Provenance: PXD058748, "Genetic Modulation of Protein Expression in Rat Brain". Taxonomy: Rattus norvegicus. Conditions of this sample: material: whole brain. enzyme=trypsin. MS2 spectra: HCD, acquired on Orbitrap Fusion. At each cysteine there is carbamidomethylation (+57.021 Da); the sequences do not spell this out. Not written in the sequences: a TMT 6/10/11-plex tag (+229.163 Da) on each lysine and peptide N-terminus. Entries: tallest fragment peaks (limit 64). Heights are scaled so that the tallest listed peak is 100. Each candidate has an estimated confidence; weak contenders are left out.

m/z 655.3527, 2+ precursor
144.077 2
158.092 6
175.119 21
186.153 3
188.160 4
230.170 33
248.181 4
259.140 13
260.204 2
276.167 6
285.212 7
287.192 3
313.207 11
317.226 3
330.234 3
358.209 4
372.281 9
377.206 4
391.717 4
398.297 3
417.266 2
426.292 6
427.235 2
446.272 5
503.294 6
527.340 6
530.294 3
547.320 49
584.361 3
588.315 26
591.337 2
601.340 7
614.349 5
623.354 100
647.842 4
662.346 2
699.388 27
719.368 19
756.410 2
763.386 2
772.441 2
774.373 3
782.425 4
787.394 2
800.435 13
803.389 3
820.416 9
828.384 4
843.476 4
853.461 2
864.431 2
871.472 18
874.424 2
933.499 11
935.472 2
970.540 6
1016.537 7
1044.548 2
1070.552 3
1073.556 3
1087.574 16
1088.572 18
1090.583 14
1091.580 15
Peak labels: y1 = 175.12; y2 = 276.17; y4 = 446.27; y5 = 547.32; y6 = 662.35; y7 = 719.37; y8 = 820.42; y9 = 933.50; b1 = 377.21; b3 = 591.34; b5 = 763.39; b6 = 864.43; b7 = 935.47; y1-NH3 = 158.09; y2-NH3 = 259.14; y3-NH3 = 358.21; y5-NH3 = 530.29; y8-NH3 = 803.39; b2-CH4SO = 426.29; b3-CH4SO = 527.34; b4-CH4SO = 584.36; b5-CH4SO = 699.39; b6-CH4SO = 800.44; b7-CH4SO = 871.47; b8-CH4SO = 970.54; b8-H2O = 1016.54; precursor-CH4SO 2+ = 623.35; cleaved tag = 230.17
Best candidate: M[+15.9949]LTGDTAVTR (99%)
Mods: oxidation on M1; Calculated monoisotopic mass: 1308.6910 Da; Share of listed intensity explained: 65%; Backbone bonds with an ion: 9 of 9; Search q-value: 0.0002; Protein match: P-type phospholipid transporter (Abca1, A0A8I5ZLK5); Protein's organism: Rattus norvegicus; Neutral mass: 1308.691 Da; Residues the ladder does not order: none